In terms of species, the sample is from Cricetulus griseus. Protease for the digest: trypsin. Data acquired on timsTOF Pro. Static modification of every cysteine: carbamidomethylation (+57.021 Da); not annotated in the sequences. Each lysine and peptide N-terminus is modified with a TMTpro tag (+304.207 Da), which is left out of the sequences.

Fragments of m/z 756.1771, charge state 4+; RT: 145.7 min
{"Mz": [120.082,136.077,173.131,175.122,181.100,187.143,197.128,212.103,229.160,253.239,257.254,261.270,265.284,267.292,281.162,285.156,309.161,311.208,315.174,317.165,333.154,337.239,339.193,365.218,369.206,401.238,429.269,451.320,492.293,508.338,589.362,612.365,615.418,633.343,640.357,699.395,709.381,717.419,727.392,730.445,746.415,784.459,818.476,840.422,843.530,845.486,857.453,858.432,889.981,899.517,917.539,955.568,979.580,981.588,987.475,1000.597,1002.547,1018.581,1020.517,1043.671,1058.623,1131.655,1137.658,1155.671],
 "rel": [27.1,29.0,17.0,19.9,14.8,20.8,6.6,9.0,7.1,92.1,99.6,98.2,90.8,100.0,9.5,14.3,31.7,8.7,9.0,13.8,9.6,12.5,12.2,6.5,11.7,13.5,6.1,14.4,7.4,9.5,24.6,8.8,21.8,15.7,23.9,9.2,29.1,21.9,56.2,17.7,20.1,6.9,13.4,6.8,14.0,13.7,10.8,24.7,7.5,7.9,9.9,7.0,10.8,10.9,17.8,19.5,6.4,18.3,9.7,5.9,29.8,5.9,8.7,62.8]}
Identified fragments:
451.320	y1 +K
784.459	y4 +SVM(ox)
1002.547	y17++
589.362	b4
717.419	b5 +Q
818.476	b6 +T
917.539	b7 +V
1018.581	b8 +T
1131.655	b9 +L
746.415	y12-NH3++
899.517	b7-H2O
Ranking:
- AGGVQTVTLIPGDGIGPEISASVM(ox)K - 75%
Neutral mass: 3020.679 Da